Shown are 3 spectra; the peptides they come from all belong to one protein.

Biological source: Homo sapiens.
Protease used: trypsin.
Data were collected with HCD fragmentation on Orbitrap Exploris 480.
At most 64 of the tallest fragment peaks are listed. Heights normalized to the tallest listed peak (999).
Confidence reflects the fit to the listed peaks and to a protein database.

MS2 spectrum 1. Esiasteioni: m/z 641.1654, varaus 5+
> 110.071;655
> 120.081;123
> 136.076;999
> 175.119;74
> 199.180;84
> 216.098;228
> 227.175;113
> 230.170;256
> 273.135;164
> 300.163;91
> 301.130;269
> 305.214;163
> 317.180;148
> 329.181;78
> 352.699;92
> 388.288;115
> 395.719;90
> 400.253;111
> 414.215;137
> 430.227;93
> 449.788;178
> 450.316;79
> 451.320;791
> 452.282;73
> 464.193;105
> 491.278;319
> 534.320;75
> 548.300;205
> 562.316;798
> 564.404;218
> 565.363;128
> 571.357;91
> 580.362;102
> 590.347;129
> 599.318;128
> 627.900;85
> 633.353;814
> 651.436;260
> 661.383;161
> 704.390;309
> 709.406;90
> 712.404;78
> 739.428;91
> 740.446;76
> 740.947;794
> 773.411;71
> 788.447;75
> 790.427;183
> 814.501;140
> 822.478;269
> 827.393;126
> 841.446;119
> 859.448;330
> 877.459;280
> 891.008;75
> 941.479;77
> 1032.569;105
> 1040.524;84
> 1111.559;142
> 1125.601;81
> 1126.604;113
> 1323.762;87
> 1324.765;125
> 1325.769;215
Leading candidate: [+304.2071]-GEAAASQLILYHYPELK[+304.2071]EEK[+304.2071] (0.99)
Peak labels:
| m/z | ion |
|---|---|
| 110.071 | imm H |
| 136.076 | imm Y |
| 199.180 | internal LI-CO |
| 216.098 | internal SQ |
| 227.175 | internal LI |
| 273.135 | internal YH-CO |
| 301.130 | internal YH |
| 305.214 | tag ion |
| 329.181 | internal SQL |
| 414.215 | internal LYH |
| 451.320 | y(1) |
| 464.193 | internal YHY |
| 491.278 | b(2) |
| 534.320 | a(3) |
| 562.316 | b(3) |
| 571.357 | y(4)++ |
| 580.362 | y(2) |
| 627.900 | y(5)++ |
| 633.353 | b(4) |
| 704.390 | b(5) |
| 709.406 | y(3) |
| 740.947 | y(7)++ |
| 773.411 | b(6)-H2O |
| 822.478 | y(8)++ |
| 891.008 | y(9)++ |
| 1032.569 | b(8) |

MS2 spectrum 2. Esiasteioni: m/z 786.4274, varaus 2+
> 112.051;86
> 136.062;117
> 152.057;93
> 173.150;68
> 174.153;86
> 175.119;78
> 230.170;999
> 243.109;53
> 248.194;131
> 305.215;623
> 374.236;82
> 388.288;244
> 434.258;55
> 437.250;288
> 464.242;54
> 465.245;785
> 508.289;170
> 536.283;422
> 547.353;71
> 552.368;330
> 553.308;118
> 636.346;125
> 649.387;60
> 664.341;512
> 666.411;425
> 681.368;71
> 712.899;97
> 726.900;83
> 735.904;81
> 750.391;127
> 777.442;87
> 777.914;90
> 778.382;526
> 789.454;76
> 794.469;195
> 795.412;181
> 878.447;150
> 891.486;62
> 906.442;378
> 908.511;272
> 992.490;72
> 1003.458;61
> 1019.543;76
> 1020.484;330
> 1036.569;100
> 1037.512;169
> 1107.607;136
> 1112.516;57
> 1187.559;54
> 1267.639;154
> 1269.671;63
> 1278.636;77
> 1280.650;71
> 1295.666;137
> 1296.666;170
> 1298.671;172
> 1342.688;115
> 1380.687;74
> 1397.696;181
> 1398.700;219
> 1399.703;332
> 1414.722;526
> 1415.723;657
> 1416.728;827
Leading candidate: [+304.2071]-C[+57.0215]AQNQNK[+304.2071]T (0.99)
Peak labels:
| m/z | ion |
|---|---|
| 243.109 | internal QN |
| 305.215 | tag ion |
| 437.250 | a(1) |
| 465.245 | b(1) |
| 508.289 | a(2) |
| 536.283 | b(2) |
| 547.353 | internal NK[+304.2071] |
| 552.368 | y(2) |
| 636.346 | a(3) |
| 649.387 | y(3)-NH3 |
| 664.341 | b(3) |
| 666.411 | y(3) |
| 726.900 | b(7)++ |
| 750.391 | a(4) |
| 777.442 | y(4)-NH3 |
| 777.914 | precursor-NH3++ |
| 778.382 | b(4) |
| 789.454 | internal NQNK[+304.2071] |
| 794.469 | y(4) |
| 878.447 | a(5) |
| 891.486 | y(5)-NH3 |
| 906.442 | b(5) |
| 908.511 | y(5) |
| 992.490 | a(6) |
| 1003.458 | b(6)-NH3 |
| 1019.543 | y(6)-NH3 |
| 1020.484 | b(6) |
| 1036.569 | y(6) |
| 1107.607 | y(7) |

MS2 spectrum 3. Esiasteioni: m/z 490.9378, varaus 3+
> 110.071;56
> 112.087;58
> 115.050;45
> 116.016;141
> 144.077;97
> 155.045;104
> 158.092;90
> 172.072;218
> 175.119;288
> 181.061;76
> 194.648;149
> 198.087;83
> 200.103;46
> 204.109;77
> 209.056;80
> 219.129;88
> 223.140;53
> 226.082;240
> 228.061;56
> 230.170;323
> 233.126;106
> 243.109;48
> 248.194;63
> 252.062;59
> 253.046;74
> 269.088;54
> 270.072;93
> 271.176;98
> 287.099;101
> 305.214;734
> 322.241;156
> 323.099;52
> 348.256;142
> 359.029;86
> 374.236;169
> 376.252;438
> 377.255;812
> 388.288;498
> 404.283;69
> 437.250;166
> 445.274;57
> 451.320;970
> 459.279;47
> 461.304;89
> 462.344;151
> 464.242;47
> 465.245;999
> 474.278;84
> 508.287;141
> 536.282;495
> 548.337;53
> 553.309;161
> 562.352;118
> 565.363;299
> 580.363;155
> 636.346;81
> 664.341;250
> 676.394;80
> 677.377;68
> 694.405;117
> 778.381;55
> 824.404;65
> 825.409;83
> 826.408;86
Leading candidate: [+304.2071]-C[+57.0215]AQNQNK[+304.2071] (0.99)
Peak labels:
| m/z | ion |
|---|---|
| 305.214 | tag ion |
| 437.250 | a(1) |
| 451.320 | y(1) |
| 465.245 | b(1) |
| 508.287 | a(2) |
| 536.282 | b(2) |
| 548.337 | y(2)-NH3 |
| 565.363 | y(2) |
| 636.346 | a(3) |
| 664.341 | b(3) |
| 676.394 | y(3)-NH3 |
| 778.381 | b(4) |

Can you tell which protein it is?
ATP synthase mitochondrial F1 complex assembly factor 1 (ATPAF1, Q5TC12).

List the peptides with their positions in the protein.
GEAAASQLILYHYPELKEEK (231-250), CAQNQNK (321-327), CAQNQNKT (321-328).

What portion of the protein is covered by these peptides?
The coverage comes to 28 of 328 residues, or 9%.